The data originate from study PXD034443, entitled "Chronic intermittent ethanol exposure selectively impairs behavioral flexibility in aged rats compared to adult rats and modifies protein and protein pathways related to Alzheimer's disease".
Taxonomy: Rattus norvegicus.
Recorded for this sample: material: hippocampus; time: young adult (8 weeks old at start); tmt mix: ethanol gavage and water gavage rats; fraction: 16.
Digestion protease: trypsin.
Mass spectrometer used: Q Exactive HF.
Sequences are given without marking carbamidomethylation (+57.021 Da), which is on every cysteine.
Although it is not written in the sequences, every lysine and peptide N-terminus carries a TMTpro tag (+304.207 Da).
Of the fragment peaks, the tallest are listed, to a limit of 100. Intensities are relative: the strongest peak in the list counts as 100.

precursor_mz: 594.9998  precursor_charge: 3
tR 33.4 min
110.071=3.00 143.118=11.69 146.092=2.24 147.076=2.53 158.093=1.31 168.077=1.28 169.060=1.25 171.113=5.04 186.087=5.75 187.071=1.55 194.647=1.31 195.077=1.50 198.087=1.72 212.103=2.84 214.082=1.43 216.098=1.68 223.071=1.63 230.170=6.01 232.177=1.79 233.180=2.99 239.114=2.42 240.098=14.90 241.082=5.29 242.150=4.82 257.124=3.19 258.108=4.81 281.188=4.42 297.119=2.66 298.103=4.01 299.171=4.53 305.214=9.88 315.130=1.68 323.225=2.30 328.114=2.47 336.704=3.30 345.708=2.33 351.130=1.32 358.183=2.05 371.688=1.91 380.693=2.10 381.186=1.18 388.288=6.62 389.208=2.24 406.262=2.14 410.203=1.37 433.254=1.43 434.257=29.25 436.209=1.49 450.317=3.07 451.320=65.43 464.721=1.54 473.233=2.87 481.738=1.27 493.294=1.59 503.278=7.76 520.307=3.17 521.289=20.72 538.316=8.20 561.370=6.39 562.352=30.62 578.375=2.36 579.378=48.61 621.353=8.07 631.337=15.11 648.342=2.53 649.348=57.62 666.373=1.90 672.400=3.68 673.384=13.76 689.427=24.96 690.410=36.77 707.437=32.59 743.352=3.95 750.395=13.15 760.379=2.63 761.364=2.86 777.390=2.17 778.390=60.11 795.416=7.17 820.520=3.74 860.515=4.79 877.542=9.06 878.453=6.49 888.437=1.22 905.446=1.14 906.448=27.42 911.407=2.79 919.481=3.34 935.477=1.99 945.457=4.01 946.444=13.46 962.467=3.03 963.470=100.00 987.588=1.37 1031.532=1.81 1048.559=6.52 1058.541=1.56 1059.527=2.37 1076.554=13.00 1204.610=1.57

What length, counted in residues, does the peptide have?
Residues: 10.

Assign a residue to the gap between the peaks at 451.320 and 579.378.
The match is glutamine (Q): gap 128.058, residue mass 128.059.

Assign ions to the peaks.
| m/z | ion |
|---|---|
| 451.320 | y1 |
| 579.378 | y2 |
| 707.437 | y3 |
| 820.520 | y4 |
| 877.542 | y5 |
| 434.257 | b1 |
| 521.289 | b2 |
| 649.348 | b3 |
| 778.390 | b4 |
| 906.448 | b5 |
| 963.470 | b6 |
| 1076.554 | b7 |
| 1204.610 | b8 |
| 561.370 | y2-18 |
| 562.352 | y2-17 |
| 689.427 | y3-18 |
| 690.410 | y3-17 |
| 345.708 | y3-17^2 |
| 860.515 | y5-17 |
| 503.278 | b2-18 |
| 631.337 | b3-18 |
| 760.379 | b4-18 |
| 761.364 | b4-17 |
| 888.437 | b5-18 |
| 945.457 | b6-18 |
| 946.444 | b6-17 |
| 1058.541 | b7-18 |
| 1059.527 | b7-17 |
| 406.262 | a1 |
| 493.294 | a2 |
| 621.353 | a3 |
| 750.395 | a4 |
| 878.453 | a5 |
| 935.477 | a6 |
| 1048.559 | a7 |
| 143.118 | internal-GL-28 |
| 158.093 | internal-QG-28 |
| 171.113 | internal-GL |
| 186.087 | internal-QG |
| 198.087 | internal-SQ-18 |
| 216.098 | internal-SQ |
| 240.098 | internal-QE-18 |
| 242.150 | internal-LQ |
| 257.124 | internal-QQ |
| 258.108 | internal-QE |
| 297.119 | internal-EQG-18 |
| 299.171 | internal-QGL |
| 315.130 | internal-EQG |
| 305.214 | cleaved tag |

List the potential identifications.
ESQEQGLQQK
How sure: very strong
Other possibilities: none

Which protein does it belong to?
Huntingtin-interacting protein 1-related protein (Hip1r, Q99PW9), residues 617 to 626 (not unique: other genes encoding it, 1).

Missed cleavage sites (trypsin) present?
There are none.

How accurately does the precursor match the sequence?
Error in ppm: +0.4 (calculated m/z 594.9996).

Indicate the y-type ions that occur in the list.
y1, y2, y3, y4 and y5.